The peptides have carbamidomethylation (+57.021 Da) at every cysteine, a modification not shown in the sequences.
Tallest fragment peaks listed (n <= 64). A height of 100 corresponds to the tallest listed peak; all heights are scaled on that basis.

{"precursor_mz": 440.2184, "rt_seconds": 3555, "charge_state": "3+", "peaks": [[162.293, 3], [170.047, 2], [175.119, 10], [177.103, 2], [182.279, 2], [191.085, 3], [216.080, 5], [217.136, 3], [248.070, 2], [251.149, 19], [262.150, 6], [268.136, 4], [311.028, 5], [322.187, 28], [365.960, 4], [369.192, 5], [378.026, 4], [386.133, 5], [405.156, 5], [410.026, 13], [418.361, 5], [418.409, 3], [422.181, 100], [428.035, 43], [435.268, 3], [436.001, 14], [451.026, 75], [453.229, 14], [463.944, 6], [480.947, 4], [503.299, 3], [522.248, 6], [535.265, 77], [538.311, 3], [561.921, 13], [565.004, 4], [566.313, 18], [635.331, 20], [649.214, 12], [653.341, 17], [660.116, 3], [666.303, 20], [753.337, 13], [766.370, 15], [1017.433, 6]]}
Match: LHAMISMICSR (confidence 0.99)
Modifications: only the fixed ones
Theoretical neutral mass: 1317.6356 Da
Error: -1.7 ppm
Explained intensity: 59%
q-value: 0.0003
Precursor neutral mass: 1317.633 Da
Fragment ions: {"y1": 175.119, "internal-CS": 248.070, "b2": 251.149, "y2": 262.150, "y4^2+": 268.136, "b3": 322.187, "y3-NH3": 405.156, "y3": 422.181, "b4": 453.229, "y4": 535.265, "b5": 566.313, "b6-H2O": 635.331, "b6": 653.341, "y5": 666.303, "y6": 753.337, "b7-H2O": 766.370}

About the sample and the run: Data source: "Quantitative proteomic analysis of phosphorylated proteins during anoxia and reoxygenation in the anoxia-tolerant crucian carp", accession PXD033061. The sample was prepared from Carassius carassius. Experimental condition: material: brain; extract: phosphopeptides (TiO2 enrichment). Protease for the digest: trypsin. Recorded on Q Exactive.